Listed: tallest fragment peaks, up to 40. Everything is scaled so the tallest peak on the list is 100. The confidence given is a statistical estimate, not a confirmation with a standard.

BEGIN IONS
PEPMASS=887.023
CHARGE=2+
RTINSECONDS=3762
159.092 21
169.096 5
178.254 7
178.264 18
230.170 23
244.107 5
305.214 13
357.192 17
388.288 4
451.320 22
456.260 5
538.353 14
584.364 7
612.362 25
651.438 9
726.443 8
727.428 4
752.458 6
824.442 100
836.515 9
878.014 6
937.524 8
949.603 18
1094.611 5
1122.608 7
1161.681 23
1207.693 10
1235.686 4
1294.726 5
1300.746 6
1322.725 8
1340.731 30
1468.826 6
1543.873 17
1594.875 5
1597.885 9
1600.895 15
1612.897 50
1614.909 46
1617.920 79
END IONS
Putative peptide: LGWVRPDLGQLSK[+304.2071]
Estimated probability: 99%
Molecular formula: C75[13C]7H134N20[15N]2O21; Bond coverage: 8 of 12; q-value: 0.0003; Protein match: NADH dehydrogenase [ubiquinone] 1 alpha subcomplex subunit 8 (Ndufa8, Q9DCJ5); Precursor neutral mass: 1772.031 Da; Residues the ladder does not order: L1-W3, P6-D7, G9-Q10
Fragment annotation: 451.320: y1, 538.353: y2, 651.438: y3, 836.515: y5, 949.603: y6, 1161.681: y8, 357.192: b3, 456.260: b4, 612.362: b5, 824.442: b7, 937.524: b8, 1122.608: b10, 1235.686: b11, 1322.725: b12, 1300.746: y9-17, 584.364: a5, 1094.611: a10, 1207.693: a11, 1294.726: a12, 878.014: p-18(2+), 244.107: int GW, 159.092: immonium W, 305.214: cleaved tag

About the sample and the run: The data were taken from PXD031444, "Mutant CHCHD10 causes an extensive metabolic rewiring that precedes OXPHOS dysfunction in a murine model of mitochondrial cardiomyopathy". The sample is from Mus musculus. Experimental condition: material: heart. The proteins had been digested by trypsin. Spectra were acquired by HCD fragmentation; the instrument was Orbitrap Fusion Lumos.